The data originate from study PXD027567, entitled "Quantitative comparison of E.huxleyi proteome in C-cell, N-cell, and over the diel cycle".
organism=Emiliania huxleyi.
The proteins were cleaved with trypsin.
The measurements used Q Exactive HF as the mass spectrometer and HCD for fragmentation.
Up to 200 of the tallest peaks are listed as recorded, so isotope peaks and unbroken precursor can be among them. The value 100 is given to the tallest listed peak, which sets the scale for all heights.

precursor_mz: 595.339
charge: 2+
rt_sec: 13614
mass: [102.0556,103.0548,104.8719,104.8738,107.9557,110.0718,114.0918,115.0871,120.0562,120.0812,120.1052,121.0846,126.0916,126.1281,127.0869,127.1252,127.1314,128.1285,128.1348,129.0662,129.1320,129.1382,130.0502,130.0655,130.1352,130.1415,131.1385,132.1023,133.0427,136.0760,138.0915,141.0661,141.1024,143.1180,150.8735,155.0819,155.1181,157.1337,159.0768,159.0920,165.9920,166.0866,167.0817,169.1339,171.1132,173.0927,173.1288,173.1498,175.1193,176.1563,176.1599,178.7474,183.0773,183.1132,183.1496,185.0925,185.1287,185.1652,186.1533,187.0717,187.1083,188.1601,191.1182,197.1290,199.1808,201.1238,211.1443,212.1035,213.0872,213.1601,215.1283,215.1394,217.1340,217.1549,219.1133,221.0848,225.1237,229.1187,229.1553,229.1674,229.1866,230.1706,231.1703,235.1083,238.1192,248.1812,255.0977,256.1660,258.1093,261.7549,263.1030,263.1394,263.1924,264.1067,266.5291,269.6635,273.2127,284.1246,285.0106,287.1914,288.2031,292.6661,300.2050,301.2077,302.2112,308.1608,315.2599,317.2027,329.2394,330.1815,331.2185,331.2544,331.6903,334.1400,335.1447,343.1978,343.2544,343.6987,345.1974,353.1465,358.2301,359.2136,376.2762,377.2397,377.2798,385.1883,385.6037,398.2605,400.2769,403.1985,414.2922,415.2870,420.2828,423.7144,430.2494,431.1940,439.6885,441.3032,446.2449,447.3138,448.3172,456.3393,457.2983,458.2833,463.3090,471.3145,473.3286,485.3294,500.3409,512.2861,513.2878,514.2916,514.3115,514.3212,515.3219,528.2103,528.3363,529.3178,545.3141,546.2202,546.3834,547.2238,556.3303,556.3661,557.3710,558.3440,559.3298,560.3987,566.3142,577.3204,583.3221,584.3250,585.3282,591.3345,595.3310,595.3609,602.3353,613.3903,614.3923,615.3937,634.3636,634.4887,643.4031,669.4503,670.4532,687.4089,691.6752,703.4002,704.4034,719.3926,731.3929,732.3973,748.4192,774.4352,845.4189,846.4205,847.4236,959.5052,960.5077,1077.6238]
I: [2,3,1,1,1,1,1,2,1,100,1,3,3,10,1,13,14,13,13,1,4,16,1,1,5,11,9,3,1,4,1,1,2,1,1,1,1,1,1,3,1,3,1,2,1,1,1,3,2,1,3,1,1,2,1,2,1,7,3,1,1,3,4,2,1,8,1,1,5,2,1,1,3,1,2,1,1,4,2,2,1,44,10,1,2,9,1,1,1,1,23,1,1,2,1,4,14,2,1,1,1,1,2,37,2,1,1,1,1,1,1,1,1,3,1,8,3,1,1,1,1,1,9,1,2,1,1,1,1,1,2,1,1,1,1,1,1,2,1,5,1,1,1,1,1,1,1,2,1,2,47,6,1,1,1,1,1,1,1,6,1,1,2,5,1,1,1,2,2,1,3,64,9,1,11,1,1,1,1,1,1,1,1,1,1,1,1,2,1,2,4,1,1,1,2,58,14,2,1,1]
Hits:
#1 (tmt)-APDAFDLVL [very high, 99%]
Modifications: a TMT 6/10/11-plex tag on the N-terminus; Formula: C53[13C]4H89N10[15N]O16; Monoisotopic mass: 1188.6593 Da; Observed mass: 1188.663 Da; Order not fixed by the main ion series: none
Fragment annotation: 132.1023: y1; 231.1703: y2; 301.2077: b1; 398.2605: b2; 513.2878: b3; 584.3250: b4; 731.3929: b5; 846.4205: b6; 959.5052: b7; 114.0918: y1-H2O; 213.1601: y2-H2O; 566.3142: b4-H2O; 273.2127: a1; 556.3303: a4; 703.4002: a5; 159.0768: int. DA-CO; 185.0925: int. PD-CO; 187.0717: int. DA; 191.1182: int. AF-CO; 201.1238: int. DL-CO; 213.0872: int. PD; 219.1133: int. AF; 229.1187: int. DL; 235.1083: int. FD-CO; 263.1030: int. FD; 284.1246: int. PDA; 334.1400: int. DAF; 431.1940: int. PDAF; 546.2202: int. PDAFD; 120.0812: imm. F; 230.1706: cleaved tag; 126.1281: tag reporter; 127.1252: tag reporter; 127.1314: tag reporter; 128.1285: tag reporter; 128.1348: tag reporter; 129.1320: tag reporter; 129.1382: tag reporter; 130.1352: tag reporter; 130.1415: tag reporter; 131.1385: tag reporter; 121.0846: imm. F 13C; 264.1067: int. FD 13C; 302.2112: b1 13C; 335.1447: int. DAF 13C; 514.2916: b3 13C; 547.2238: int. PDAFD 13C; 585.3282: b4 13C; 704.4034: a5 13C; 732.3973: b5 13C; 847.4236: b6 13C; 960.5077: b7 13C